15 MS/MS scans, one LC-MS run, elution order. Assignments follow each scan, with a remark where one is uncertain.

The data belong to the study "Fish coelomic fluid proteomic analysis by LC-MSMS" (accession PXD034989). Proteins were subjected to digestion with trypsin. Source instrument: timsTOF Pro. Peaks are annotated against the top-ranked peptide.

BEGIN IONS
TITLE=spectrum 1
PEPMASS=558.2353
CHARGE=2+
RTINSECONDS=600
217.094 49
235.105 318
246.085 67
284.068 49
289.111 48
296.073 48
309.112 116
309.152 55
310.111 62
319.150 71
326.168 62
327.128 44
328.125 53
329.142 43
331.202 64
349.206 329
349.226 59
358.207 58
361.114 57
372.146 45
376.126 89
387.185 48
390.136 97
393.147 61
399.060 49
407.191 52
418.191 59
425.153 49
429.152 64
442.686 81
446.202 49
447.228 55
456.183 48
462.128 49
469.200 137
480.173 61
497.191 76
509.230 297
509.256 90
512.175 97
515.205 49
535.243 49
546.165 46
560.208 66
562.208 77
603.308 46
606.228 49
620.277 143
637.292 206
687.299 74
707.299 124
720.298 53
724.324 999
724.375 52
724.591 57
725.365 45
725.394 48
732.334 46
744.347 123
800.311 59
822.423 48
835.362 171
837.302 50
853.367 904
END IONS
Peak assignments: 235.11 -> a2+, 319.15 -> y5++, 349.21 -> y3+, 376.13 -> int SQC[Carbamidomethyl], 637.29 -> y5+, 707.30 -> y6-NH3+, 724.32 -> y6+, 835.36 -> y7-H2O+, 853.37 -> y7+
Suggested sequence: DFESQC[Carbamidomethyl]TTK
Chance of being right: 90%
Other possibilities: none
Elemental formula: C45H70N12O19S
Share of listed intensity explained: 47%
Bonds covered: 4 of 8
Protein match: Proteoglycan 4b (prg4b, A0A8D0D7H1)
Location: 54-62
Measured neutral mass: 1114.456 Da

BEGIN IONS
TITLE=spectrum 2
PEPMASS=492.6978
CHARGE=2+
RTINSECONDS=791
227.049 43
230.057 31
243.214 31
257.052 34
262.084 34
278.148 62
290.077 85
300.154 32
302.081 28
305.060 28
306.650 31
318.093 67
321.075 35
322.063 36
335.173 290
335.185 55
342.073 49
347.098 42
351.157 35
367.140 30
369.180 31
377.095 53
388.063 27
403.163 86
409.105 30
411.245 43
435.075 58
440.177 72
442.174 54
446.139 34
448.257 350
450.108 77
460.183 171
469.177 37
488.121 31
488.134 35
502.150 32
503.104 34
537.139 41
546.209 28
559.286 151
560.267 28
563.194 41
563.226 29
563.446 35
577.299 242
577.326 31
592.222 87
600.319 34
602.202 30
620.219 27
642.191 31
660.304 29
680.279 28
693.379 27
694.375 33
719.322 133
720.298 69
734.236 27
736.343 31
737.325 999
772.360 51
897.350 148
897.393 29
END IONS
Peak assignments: 230.06 -> b2-H2O+, 262.08 -> int C[Carbamidomethyl]E-CO, 278.15 -> y2+, 290.08 -> int C[Carbamidomethyl]E, 300.15 -> int ELG, 335.17 -> y3+, 403.16 -> int C[Carbamidomethyl]EL, 440.18 -> y7-H2O++, 448.26 -> y4+, 450.11 -> int C[Carbamidomethyl]C[Carbamidomethyl]E, 460.18 -> int C[Carbamidomethyl]ELG, 537.14 -> b4+, 559.29 -> y5-H2O+, 560.27 -> y5-NH3+, 563.19 -> int C[Carbamidomethyl]C[Carbamidomethyl]EL, 577.30 -> y5+, 719.32 -> y6-H2O+, 720.30 -> y6-NH3+, 737.33 -> y6+, 897.35 -> y7+
Suggested sequence: SC[Carbamidomethyl]C[Carbamidomethyl]ELGMK
Chance of being right: 98%
Other possibilities: none
Elemental formula: C37H65N11O14S3
Share of listed intensity explained: 66%
Bonds covered: 6 of 7
Protein match: Complement component 5 (c5, A0A8C9XJE4)
Location: 706-713
Measured neutral mass: 983.381 Da

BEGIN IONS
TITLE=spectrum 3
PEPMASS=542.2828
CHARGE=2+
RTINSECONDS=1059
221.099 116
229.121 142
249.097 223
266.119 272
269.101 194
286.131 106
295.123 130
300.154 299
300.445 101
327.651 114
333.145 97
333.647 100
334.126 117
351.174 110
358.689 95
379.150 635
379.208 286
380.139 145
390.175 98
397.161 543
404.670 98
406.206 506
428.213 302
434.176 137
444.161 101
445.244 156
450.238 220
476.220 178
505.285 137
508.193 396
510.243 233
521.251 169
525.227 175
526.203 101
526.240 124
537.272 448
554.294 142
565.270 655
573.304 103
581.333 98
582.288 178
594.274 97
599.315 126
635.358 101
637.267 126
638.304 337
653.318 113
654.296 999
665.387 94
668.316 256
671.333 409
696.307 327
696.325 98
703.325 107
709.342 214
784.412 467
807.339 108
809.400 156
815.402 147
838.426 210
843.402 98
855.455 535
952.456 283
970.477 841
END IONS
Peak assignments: 229.12 -> b2+, 300.15 -> b3+, 327.65 -> y5-NH3++, 379.21 -> int LQH, 406.21 -> y3+, 428.21 -> int DALQ, 525.23 -> int QHMQ, 526.24 -> y4-NH3+, 654.30 -> y5-NH3+, 671.33 -> y5+, 784.41 -> y6+, 809.40 -> b7+, 838.43 -> y7-NH3+, 855.46 -> y7+, 952.46 -> y8-H2O+, 970.48 -> y8+
Suggested sequence: LDALQHMQK
Chance of being right: 90%
Other possibilities: none
Elemental formula: C46H78N14O14S
Share of listed intensity explained: 39%
Bonds covered: 6 of 8
Measured neutral mass: 1082.551 Da

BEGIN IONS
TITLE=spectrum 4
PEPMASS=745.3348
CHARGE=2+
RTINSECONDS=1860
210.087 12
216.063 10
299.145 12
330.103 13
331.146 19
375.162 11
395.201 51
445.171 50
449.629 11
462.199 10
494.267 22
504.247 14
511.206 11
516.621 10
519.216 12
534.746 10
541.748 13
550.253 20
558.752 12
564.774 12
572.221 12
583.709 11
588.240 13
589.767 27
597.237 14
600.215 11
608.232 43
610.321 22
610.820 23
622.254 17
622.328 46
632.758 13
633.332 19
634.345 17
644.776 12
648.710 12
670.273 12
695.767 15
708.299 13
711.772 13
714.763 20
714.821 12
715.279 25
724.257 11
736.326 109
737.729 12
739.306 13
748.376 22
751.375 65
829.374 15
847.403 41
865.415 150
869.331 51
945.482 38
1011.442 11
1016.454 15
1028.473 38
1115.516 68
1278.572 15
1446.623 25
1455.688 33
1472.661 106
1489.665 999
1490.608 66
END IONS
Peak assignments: 375.16 -> b3+, 462.20 -> b4+, 736.33 -> precursor-H2O++, 847.40 -> y7-H2O+, 865.42 -> y7+, 1011.44 -> y8-NH3+, 1028.47 -> y8+, 1115.52 -> y9+, 1489.67 -> precursor+
Suggested sequence: SWTSYSFQDNVR
Chance of being right: 50%
Other possibilities: none
Measured neutral mass: 1488.655 Da

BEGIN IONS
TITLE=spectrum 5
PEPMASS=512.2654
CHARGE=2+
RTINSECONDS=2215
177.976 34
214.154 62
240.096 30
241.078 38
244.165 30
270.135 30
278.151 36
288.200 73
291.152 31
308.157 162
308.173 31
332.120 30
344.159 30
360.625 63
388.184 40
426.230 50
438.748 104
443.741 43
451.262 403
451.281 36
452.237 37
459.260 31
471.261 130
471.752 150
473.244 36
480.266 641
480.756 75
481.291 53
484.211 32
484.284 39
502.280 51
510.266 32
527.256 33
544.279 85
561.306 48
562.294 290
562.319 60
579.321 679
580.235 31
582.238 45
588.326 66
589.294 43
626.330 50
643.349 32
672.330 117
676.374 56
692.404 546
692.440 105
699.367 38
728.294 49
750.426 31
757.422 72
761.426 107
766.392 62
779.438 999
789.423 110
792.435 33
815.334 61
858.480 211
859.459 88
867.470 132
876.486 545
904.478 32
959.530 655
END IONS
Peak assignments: 288.20 -> y2+, 426.23 -> int PSLQ, 438.75 -> y7++, 451.26 -> y3+, 480.27 -> precursor-CH4SO++, 561.31 -> y4-H2O+, 562.29 -> y4-NH3+, 579.32 -> y4+, 589.29 -> int PSLQY, 672.33 -> b6-CH4SO+, 692.40 -> y5+, 761.43 -> y6-H2O+, 779.44 -> y6+, 858.48 -> y7-H2O+, 859.46 -> y7-NH3+, 876.49 -> y7+
Suggested sequence: M[Oxidation]PSLQYLR
Chance of being right: 99%
Other possibilities: none
Elemental formula: C45H74N12O13S
Share of listed intensity explained: 60%
Bonds covered: 6 of 7
Protein match: Lumican (lum, A0A8C9YRR8)
Location: 232-239
Measured neutral mass: 1022.516 Da

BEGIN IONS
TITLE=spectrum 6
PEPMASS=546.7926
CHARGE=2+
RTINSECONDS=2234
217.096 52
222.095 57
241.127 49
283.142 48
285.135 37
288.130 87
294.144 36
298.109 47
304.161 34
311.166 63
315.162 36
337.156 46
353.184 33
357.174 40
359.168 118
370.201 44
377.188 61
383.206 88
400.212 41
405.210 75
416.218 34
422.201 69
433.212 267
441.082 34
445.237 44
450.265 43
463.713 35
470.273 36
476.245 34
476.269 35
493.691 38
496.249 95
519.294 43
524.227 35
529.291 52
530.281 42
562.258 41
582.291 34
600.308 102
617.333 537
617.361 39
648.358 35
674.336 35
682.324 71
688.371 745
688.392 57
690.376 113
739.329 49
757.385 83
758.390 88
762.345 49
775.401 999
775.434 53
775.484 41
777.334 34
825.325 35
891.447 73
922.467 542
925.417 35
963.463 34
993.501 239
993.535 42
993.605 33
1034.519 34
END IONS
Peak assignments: 315.16 -> int IGGS, 359.17 -> y4-NH3+, 405.21 -> b4+, 433.21 -> y5+, 476.25 -> b5+, 600.31 -> y7-NH3+, 617.33 -> y7+, 688.37 -> y8+, 757.39 -> y9-H2O+, 775.40 -> y9+, 922.47 -> y10+, 993.50 -> y11+
Suggested sequence: VAFSAAIGGSGR
Chance of being right: 95%
Other possibilities: none
Elemental formula: C47H77N15O15
Share of listed intensity explained: 60%
Bonds covered: 6 of 11
Protein match: Cerebellin-1-like (LOC116053270, A0A8C9X4C0)
Location: 84-95
Measured neutral mass: 1091.571 Da

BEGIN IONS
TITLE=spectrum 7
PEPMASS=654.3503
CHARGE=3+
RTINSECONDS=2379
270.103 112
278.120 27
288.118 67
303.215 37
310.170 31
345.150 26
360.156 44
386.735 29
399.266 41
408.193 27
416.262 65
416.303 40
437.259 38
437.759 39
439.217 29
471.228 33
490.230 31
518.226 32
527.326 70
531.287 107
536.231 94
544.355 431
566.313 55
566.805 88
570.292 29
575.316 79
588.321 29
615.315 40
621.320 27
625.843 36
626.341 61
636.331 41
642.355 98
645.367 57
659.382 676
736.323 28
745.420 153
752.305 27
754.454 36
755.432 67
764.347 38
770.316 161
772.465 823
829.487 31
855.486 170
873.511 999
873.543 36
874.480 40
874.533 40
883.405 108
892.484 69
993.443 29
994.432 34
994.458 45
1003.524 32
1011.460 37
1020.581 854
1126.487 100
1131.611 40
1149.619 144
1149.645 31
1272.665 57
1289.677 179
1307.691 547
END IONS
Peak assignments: 303.22 -> y2+, 386.74 -> y6++, 399.27 -> y3-NH3+, 416.30 -> y3+, 437.26 -> y7++, 437.76 -> y7++ isotope, 642.36 -> y5-NH3+, 659.38 -> y5+, 754.45 -> y6-H2O+, 755.43 -> y6-NH3+, 772.47 -> y6+, 873.51 -> y7+
Suggested sequence: AVDLVEAFQDTLQDLRK
Chance of being right: 35%
Other possibilities: none
Measured neutral mass: 1960.029 Da

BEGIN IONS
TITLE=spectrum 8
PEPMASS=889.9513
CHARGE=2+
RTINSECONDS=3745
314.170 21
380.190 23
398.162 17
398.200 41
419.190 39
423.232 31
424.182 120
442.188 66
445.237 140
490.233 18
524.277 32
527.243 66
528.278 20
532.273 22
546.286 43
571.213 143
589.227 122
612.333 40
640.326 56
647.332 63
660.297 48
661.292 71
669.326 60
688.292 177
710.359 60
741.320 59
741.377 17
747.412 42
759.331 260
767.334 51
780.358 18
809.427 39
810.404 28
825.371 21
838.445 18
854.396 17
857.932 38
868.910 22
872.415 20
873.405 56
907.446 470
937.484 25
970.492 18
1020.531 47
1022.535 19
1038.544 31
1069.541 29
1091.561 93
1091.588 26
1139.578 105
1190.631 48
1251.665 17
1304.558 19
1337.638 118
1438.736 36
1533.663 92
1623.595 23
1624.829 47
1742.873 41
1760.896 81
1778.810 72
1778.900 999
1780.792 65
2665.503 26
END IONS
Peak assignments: 419.19 -> int ATM[Oxidation]V, 424.18 -> b5-H2O+, 442.19 -> b5+, 445.24 -> y8-H2O++, 571.21 -> b6-H2O+, 589.23 -> b6+, 660.30 -> a7+, 688.29 -> b7+, 741.32 -> b8-H2O+, 759.33 -> b8+, 854.40 -> b9-H2O+, 872.42 -> b9+, 1438.74 -> y13+, 1778.90 -> precursor+
Suggested sequence: [Gln->pyro-Glu]-QASATM[Oxidation]VALPYTSPSKK
Chance of being right: 90%
Other possibilities: none
Elemental formula: C78H127N19O26S
Share of listed intensity explained: 47%
Bonds covered: 6 of 16
Protein match: Complement C3-like (LOC116062589, A0A8D0ABE1)
Location: 438-454
Measured neutral mass: 1777.888 Da

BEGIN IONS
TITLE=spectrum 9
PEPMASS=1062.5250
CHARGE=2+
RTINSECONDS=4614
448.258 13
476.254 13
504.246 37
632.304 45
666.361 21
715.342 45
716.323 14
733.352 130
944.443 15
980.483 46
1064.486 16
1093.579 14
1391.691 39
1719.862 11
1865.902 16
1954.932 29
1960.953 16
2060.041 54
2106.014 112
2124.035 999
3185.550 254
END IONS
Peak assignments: 448.26 -> y4+, 476.25 -> a5+, 504.25 -> b5+, 632.30 -> b6+, 666.36 -> y6+, 715.34 -> b7-H2O+, 716.32 -> b7-NH3+, 733.35 -> b7+, 944.44 -> b9+, 980.48 -> y9+, 1391.69 -> y13+, 1719.86 -> y16+, 2124.04 -> precursor+
Suggested sequence: GISM[Oxidation]VQTPNSLGEQFAGMIK
Chance of being right: 90%
Other possibilities: none
Elemental formula: C91H150N24O30S2
Share of listed intensity explained: 74%
Bonds covered: 8 of 19
Protein match: Inter-alpha-trypsin inhibitor heavy chain 2 (itih2, A0A8D0D569)
Location: 213-232
Measured neutral mass: 2123.035 Da

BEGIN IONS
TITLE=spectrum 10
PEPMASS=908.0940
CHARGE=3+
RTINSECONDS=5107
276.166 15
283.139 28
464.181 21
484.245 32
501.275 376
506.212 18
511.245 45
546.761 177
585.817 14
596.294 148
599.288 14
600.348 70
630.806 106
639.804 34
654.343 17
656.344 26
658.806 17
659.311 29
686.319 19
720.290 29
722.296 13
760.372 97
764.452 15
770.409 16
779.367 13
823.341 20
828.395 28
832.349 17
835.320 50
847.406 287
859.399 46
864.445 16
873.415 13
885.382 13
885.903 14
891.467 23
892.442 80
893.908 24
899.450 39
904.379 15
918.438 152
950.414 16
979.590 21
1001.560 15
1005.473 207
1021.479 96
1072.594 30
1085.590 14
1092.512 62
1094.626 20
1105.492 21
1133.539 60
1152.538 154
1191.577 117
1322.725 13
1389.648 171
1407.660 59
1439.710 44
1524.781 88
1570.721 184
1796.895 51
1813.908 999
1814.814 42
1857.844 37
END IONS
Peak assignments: none
Suggested sequence: no reliable match
Measured neutral mass: 2721.260 Da

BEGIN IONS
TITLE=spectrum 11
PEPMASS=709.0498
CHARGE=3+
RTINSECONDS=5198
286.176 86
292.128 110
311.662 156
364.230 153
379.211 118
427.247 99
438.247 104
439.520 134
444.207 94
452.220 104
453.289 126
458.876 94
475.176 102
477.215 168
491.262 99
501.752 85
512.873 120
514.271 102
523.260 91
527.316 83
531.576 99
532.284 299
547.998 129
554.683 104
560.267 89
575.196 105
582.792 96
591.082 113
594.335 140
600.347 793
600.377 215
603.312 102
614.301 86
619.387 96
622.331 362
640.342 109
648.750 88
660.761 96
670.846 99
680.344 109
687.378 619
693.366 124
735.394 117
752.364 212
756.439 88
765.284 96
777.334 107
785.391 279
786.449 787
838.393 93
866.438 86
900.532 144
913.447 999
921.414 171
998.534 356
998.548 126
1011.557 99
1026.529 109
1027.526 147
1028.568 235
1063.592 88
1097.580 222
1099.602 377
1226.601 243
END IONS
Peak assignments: 292.13 -> int YQ, 311.66 -> b7++, 523.26 -> b6+, 594.34 -> a7+, 600.35 -> y5+, 622.33 -> b7+, 687.38 -> y6+, 785.39 -> b8+, 786.45 -> y7+, 913.45 -> b9+, 998.53 -> a10+, 1011.56 -> y9-NH3+, 1026.53 -> b10+, 1028.57 -> y9+, 1097.58 -> b11+, 1099.60 -> y10+, 1226.60 -> b12+
Suggested sequence: SGIHAGVYQLAEIVSPGLWK
Chance of being right: 99%
Other possibilities: none
Elemental formula: C99H153N25O27
Share of listed intensity explained: 52%
Bonds covered: 10 of 19
Protein match: Anaphylatoxin-like domain-containing protein (A0A8D0D917)
Location: 140-159
Measured neutral mass: 2124.128 Da

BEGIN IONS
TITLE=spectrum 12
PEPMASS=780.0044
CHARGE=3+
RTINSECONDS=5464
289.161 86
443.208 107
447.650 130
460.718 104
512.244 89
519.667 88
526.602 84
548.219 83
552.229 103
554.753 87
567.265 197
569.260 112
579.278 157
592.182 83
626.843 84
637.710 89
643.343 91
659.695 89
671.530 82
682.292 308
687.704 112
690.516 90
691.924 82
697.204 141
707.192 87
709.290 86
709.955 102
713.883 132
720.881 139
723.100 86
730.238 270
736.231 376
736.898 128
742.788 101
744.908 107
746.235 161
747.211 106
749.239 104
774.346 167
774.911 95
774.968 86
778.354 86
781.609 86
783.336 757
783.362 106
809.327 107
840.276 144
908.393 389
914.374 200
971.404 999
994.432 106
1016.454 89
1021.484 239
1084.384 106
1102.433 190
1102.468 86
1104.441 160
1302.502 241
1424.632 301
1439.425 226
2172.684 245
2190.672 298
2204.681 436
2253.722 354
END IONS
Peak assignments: 289.16 -> y3+, 567.27 -> y5+, 579.28 -> b5+, 682.29 -> y6+, 774.35 -> precursor-NH3+++, 783.34 -> y7+, 914.37 -> y8+, 971.40 -> y9+, 1102.43 -> y10+, 1424.63 -> b13+
Suggested sequence: TSYNLNDVLSEMGMTDMFGGR
Chance of being right: 90%
Other possibilities: none
Elemental formula: C97H152N26O35S3
Share of listed intensity explained: 31%
Bonds covered: 8 of 20
Protein match: Thyroxine-binding globulin (LOC116057271, A0A8D0AQL3)
Location: 330-350
Measured neutral mass: 2336.991 Da

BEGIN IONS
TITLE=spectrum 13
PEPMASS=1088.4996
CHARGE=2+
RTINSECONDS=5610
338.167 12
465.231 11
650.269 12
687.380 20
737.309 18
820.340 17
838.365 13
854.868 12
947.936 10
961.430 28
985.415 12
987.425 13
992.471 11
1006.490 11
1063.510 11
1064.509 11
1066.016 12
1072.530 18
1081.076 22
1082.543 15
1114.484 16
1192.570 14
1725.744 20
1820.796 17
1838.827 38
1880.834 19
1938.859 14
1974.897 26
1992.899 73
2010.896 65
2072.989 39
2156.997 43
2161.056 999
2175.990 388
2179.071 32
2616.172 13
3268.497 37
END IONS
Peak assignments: 985.42 -> b9+, 1006.49 -> y9+, 1063.51 -> y10+, 1064.51 -> y10+ isotope, 1820.80 -> b19-H2O+, 1838.83 -> b19+, 2175.99 -> precursor+
Suggested sequence: EEGEKAEDPAGGGAGPERTYR
Chance of being right: 60%
Other possibilities: none
Measured neutral mass: 2174.985 Da

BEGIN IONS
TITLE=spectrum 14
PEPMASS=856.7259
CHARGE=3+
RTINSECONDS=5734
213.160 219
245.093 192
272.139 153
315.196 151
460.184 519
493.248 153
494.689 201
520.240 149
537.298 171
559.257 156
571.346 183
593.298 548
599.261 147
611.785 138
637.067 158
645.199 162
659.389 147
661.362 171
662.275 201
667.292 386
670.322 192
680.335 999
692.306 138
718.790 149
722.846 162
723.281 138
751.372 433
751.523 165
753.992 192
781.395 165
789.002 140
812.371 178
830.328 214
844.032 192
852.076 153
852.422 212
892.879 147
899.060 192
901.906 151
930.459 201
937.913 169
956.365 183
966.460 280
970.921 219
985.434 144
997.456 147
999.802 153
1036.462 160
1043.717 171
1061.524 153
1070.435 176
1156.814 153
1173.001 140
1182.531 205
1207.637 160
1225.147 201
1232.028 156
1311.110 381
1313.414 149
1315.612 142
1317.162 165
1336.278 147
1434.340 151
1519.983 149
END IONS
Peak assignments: 460.18 -> b5+, 593.30 -> y5+, 680.34 -> y6+, 751.37 -> y7+, 852.42 -> y8+, 956.37 -> b9+, 966.46 -> y9+, 1036.46 -> y10-NH3+, 1182.53 -> y11+
Suggested sequence: DGMGVFYDAGLLFESNTASGTPYR
Chance of being right: 90%
Other possibilities: none
Elemental formula: C114H166N28O38S
Share of listed intensity explained: 27%
Bonds covered: 8 of 23
Measured neutral mass: 2567.156 Da

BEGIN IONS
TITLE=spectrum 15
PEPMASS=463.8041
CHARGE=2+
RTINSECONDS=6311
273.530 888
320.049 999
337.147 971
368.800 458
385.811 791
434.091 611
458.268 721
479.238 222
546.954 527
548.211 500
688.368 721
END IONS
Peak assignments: none
Suggested sequence: no reliable match
Measured neutral mass: 925.594 Da